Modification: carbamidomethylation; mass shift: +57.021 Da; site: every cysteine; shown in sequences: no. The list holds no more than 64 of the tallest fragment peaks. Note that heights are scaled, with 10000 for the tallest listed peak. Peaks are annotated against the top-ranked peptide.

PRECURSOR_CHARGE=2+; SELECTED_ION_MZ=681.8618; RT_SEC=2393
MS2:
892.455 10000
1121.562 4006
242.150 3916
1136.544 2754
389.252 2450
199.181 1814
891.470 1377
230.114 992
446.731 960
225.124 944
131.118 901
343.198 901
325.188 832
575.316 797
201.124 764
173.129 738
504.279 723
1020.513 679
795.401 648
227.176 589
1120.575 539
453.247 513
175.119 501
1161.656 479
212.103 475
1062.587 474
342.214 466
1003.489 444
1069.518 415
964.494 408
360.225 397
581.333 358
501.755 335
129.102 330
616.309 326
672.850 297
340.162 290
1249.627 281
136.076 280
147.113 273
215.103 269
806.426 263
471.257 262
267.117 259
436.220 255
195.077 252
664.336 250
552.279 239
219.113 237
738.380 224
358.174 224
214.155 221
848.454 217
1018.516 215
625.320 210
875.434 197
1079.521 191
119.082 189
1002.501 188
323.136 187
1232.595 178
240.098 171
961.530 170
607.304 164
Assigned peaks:
1136.544 → y_11
199.181 → a_2
227.176 → b_2
964.494 → y_9
129.102 → y_1-H2O
616.309 → y_12-H2O++
672.850 → p-H2O++
1249.627 → y_12
147.113 → y_1
806.426 → y_7
625.320 → y_12++
1079.521 → y_10
1232.595 → y_12-NH3
Matches:
1. IIGDASTQTDTLK, very likely, 90%
Mods: none | Theoretical neutral mass: 1361.7038 Da | Precursor mass error: +3.8 ppm | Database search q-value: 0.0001 | Order taken from the database: A5-S6, T7-L12

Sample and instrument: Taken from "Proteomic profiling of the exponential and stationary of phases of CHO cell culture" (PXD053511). Derived from Cricetulus griseus. Digestion: trypsin. MS instrument: Orbitrap Eclipse | fragmentation: HCD.